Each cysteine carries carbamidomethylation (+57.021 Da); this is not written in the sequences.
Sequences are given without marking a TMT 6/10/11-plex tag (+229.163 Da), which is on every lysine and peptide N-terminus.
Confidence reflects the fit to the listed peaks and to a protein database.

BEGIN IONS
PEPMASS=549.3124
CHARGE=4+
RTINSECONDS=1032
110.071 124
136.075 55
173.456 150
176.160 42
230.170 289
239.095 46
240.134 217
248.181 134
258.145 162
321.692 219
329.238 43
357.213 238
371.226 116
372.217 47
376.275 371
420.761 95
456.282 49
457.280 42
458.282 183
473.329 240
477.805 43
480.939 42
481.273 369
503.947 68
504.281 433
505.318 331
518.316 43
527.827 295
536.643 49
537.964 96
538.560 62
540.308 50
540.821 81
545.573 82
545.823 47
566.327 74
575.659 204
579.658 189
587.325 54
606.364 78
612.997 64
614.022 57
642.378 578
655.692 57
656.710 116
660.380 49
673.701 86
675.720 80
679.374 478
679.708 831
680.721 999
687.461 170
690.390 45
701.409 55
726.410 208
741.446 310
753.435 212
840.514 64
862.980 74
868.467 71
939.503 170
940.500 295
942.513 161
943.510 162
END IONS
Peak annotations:
y1 +K	376.275
y2 +E	505.318
y3 +T	606.364
y4 +F	753.435
y5 +D	868.467
y8^2+ +PEK	726.410
y9^3+ +R	536.643
y10^3+ +E	579.658
b1 +V	329.238
b2 +E	458.282
b3 +E	587.325
b4^2+ +R	372.217
b8^3+	481.273
intact tag	230.170
Peptide: VEERPEKDFTEK
Confidence: firm, 99%
Could also be: none
Mods: only the fixed ones
Elemental formula: C89[13C]12H163N20[15N]3O30
Mass error: -2.0 ppm
From protein: Leucine-rich repeat flightless-interacting protein 1 (LRRFIP1, Q32MZ4)
Position in protein: 84-95
Organism: Homo sapiens

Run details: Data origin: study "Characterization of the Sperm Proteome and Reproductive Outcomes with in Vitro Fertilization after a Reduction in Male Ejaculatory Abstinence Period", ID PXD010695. Biological source: Homo sapiens. Experimental condition: material: sperm from semen; clinical group: normal. enzyme=trypsin. Instrument and fragmentation method: Orbitrap Fusion, HCD.